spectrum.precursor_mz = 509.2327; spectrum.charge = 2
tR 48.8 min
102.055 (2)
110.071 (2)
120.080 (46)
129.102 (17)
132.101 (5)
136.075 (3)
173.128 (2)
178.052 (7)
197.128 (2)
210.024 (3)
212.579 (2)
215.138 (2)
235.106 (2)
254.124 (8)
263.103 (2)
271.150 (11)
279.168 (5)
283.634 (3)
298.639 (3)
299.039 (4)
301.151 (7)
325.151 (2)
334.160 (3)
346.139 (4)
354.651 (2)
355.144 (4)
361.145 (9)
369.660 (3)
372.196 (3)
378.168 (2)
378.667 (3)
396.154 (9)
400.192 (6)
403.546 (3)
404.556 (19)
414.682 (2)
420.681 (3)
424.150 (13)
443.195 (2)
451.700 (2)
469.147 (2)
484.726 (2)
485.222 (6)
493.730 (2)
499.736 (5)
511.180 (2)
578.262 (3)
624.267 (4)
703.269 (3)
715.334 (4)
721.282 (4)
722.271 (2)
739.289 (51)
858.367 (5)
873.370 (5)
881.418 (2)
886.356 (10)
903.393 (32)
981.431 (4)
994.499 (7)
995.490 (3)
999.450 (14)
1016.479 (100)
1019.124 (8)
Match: GPGGPGGSGDFL, probability 60%
Observed mass: 1016.451 Da
Annotated peaks:
102.055 (2) ?
110.071 (2) ?
120.080 (46) imm F
129.102 (17) ?
132.101 (5) y1
136.075 (3) ?
173.128 (2) ?
178.052 (7) ?
197.128 (2) ?
210.024 (3) ?
212.579 (2) ?
215.138 (2) ?
235.106 (2) ?
254.124 (8) ?
263.103 (2) ?
271.150 (11) ?
279.168 (5) y2
283.634 (3) ?
298.639 (3) ?
299.039 (4) ?
301.151 (7) ?
325.151 (2) ?
334.160 (3) ?
346.139 (4) ?
354.651 (2) ?
355.144 (4) ?
361.145 (9) ?
369.660 (3) ?
372.196 (3) ?
378.168 (2) ?
378.667 (3) ?
396.154 (9) ?
400.192 (6) ?
403.546 (3) ?
404.556 (19) ?
414.682 (2) ?
420.681 (3) ?
424.150 (13) ?
443.195 (2) ?
451.700 (2) ?
469.147 (2) ?
484.726 (2) ?
485.222 (6) ?
493.730 (2) ?
499.736 (5) ?
511.180 (2) ?
578.262 (3) ?
624.267 (4) b9
703.269 (3) ?
715.334 (4) ?
721.282 (4) b10-H2O
722.271 (2) ?
739.289 (51) b10
858.367 (5) a11
873.370 (5) ?
881.418 (2) ?
886.356 (10) b11
903.393 (32) ?
981.431 (4) ?
994.499 (7) ?
995.490 (3) ?
999.450 (14) ?
1016.479 (100) ?
1019.124 (8) ?

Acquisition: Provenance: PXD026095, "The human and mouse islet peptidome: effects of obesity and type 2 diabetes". The study covers Homo sapiens and Mus musculus. The spectra come from peptides that were not subjected to protease digestion. Mass spectrometer: Q Exactive.